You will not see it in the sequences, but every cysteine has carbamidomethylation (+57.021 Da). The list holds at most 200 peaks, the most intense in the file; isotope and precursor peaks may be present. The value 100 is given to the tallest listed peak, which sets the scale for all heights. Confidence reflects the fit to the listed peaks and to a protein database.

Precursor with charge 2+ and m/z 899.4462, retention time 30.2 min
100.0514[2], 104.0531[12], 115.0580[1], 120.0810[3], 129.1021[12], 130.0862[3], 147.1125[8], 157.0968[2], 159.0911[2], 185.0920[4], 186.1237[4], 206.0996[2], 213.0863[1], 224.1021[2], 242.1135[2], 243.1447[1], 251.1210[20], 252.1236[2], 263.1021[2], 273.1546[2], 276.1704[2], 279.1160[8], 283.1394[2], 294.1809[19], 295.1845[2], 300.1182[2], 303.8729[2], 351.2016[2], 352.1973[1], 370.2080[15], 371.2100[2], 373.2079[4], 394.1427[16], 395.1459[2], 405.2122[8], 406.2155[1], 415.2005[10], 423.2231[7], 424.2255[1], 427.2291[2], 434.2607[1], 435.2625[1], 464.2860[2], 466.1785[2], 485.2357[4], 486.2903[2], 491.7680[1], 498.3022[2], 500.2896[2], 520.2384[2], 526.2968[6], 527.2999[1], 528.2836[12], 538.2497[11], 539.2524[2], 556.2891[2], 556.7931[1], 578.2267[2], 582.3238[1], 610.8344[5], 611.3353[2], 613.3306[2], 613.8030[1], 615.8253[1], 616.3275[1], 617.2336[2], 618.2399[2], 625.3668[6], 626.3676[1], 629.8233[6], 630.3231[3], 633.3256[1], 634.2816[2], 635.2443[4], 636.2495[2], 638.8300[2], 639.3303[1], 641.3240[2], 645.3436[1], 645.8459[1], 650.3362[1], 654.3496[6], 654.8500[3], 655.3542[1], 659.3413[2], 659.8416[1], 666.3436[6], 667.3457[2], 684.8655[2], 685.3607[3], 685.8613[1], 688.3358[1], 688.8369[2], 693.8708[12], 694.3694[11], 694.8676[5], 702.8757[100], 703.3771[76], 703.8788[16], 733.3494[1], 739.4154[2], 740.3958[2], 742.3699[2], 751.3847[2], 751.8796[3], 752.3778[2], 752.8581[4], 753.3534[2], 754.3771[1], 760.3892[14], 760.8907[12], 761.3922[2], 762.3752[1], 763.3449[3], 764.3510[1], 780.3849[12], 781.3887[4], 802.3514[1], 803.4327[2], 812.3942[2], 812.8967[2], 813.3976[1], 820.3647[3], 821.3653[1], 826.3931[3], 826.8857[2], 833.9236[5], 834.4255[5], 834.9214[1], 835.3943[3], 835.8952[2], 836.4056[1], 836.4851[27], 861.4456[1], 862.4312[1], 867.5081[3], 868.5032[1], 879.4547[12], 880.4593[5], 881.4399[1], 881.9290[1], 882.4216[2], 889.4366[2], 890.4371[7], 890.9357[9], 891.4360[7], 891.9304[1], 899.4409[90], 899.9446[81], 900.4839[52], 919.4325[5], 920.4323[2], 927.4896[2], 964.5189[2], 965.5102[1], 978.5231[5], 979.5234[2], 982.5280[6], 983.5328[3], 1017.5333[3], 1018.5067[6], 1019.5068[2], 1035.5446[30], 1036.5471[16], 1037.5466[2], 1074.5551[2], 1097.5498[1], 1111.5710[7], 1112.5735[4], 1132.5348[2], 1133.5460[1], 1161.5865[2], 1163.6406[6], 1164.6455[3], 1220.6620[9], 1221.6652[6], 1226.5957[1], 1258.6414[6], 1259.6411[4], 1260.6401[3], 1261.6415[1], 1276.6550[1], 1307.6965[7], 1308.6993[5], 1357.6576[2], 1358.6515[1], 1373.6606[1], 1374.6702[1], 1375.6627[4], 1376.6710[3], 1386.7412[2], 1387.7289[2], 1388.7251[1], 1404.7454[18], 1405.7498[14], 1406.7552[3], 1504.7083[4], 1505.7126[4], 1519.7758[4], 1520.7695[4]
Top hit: MFDPSGKGVVNKDEFK (prob. 99%)
Elemental formula: C80H124N20O25S; Calculated mass: 1796.8767 Da; Error: +0.6 ppm; Intensity explained: 78%; Residues the ladder does not order: none
Marked peaks:
immonium M	104.0531
immonium F	120.0810
y1-H2O	129.1021
y1-NH3	130.0862
y1	147.1125
int. GV	157.0968
int. PS	185.0920
int. GK	186.1237
int. DP	213.0863
int. PSG-H2O	224.1021
int. PSG	242.1135
int. NK	243.1447
a2	251.1210
a2 13C	252.1236
int. FD	263.1021
int. SGK	273.1546
y2-H2O	276.1704
b2	279.1160
y2	294.1809
y2 13C	295.1845
int. DPS	300.1182
int. PSGK	370.2080
int. PSGK 13C	371.2100
b3	394.1427
b3 13C	395.1459
y3-H2O	405.2122
y3-H2O 13C	406.2155
y3	423.2231
y3 13C	424.2255
int. PSGKG	427.2291
y4-H2O	520.2384
int. PSGKGV	526.2968
int. PSGKGV 13C	527.2999
y4	538.2497
y4 13C	539.2524
b5	578.2267
y10(2+)	582.3238
y11(2+)	610.8344
y11(2+) 13C	611.3353
b6-H2O	617.2336
b6	635.2443
b6 13C	636.2495
y12-H2O(2+)	645.3436
y12-H2O(2+) 13C	645.8459
y12(2+)	654.3496
y12(2+) 13C	654.8500
y12(2+) 13C2	655.3542
y5	666.3436
y5 13C	667.3457
b13(2+)	688.3358
b13(2+) 13C	688.8369
y13-H2O(2+)	693.8708
y13-H2O(2+) 13C	694.3694
y13-H2O(2+) 13C2	694.8676
y13(2+)	702.8757
y13(2+) 13C	703.3771
y13(2+) 13C2	703.8788
y14-H2O(2+)	751.3847
y14-NH3(2+)	751.8796
y14-NH3(2+) 13C	752.3778
b14(2+)	752.8581
b14(2+) 13C	753.3534
y14(2+)	760.3892
y14(2+) 13C	760.8907
y14(2+) 13C2	761.3922
y6-H2O	762.3752
b7	763.3449
b7 13C	764.3510
y6	780.3849
y6 13C	781.3887
b8-H2O	802.3514
b8	820.3647
b8 13C	821.3653
b15(2+)	826.3931
y15(2+)	833.9236
y15(2+) 13C	834.4255
y15(2+) 13C2	834.9214
y7-H2O	861.4456
y7-NH3	862.4312
y7	879.4547
y7 13C	880.4593
precursor-H2O(2+)	890.4371
precursor-NH3(2+)	890.9357
a9	891.4360
precursor(2+)	899.4409
precursor(2+) 13C	899.9446
b9	919.4325
b9 13C	920.4323
y8	978.5231
y8 13C	979.5234
y9-H2O	1017.5333
b10	1018.5067
b10 13C	1019.5068
y9	1035.5446
y9 13C	1036.5471
y9 13C2	1037.5466
b11	1132.5348
b11 13C	1133.5460
y10	1163.6406
y10 13C	1164.6455
y11	1220.6620
y11 13C	1221.6652
y12	1307.6965
y12 13C	1308.6993
b13-H2O	1357.6576
b13-H2O 13C	1358.6515
b13	1375.6627
b13 13C	1376.6710
y13-H2O	1386.7412
y13-NH3	1387.7289
y13-NH3 13C	1388.7251
y13	1404.7454
y13 13C	1405.7498
y13 13C2	1406.7552
b14	1504.7083
b14 13C	1505.7126
y14	1519.7758
y14 13C	1520.7695

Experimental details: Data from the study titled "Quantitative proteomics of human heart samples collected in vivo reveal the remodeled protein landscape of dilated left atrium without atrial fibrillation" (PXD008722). Sample origin: Homo sapiens. Enzyme used for proteolysis: trypsin. Spectra were recorded on Q Exactive using HCD fragmentation.